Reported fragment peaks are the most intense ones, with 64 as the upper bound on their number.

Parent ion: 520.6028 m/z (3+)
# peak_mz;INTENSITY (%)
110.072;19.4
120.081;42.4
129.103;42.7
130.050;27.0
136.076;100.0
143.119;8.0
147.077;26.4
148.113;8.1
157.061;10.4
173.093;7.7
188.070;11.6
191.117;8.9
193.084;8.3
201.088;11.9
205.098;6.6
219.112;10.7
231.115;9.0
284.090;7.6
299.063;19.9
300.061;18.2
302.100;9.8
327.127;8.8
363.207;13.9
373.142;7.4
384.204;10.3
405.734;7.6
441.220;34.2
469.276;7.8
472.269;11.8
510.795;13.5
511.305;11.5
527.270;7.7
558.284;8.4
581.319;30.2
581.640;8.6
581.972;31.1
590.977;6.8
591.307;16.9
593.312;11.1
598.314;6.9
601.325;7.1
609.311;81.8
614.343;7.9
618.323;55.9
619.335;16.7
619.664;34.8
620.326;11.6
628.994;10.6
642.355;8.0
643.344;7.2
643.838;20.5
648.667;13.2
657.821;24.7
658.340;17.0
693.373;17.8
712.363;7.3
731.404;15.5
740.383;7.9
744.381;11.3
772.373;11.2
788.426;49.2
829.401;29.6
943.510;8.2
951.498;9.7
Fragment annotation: y1 = 147.077; y5 = 618.323; y6 = 731.404; y7 = 788.426; y8 = 951.498; b3 = 384.204; b4 = 441.220; b6 = 609.311; b7 = 772.373; b8 = 829.401; b11 2+ = 593.312; b12 2+ = 657.821; y1-NH3 = 130.050; y12-NH3 2+ = 658.340; b6-H2O = 591.307; a6 = 581.319; a7 = 744.381; imm Y = 136.076
Top candidate: [Acetyl]-ANRGPAYGLSREVQ, probability 99%
Precursor mass error: +0.9 ppm | Cleavages seen: 9 of 13 | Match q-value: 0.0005 | Taxon: Homo sapiens | Stretches of unproven order: A1-R3, P5-A6, S10-R11

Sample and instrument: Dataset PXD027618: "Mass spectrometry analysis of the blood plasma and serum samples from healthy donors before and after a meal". Derived from Homo sapiens. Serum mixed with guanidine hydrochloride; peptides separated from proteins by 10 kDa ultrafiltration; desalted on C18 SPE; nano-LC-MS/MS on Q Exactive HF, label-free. Sample conditions: material: blood serum; clinical group: healthy; extract: endogenous peptides (below 10 kDa ultrafiltrate, C18 desalted). Digestion: none; peptides measured without protease treatment. Source instrument: Q Exactive HF.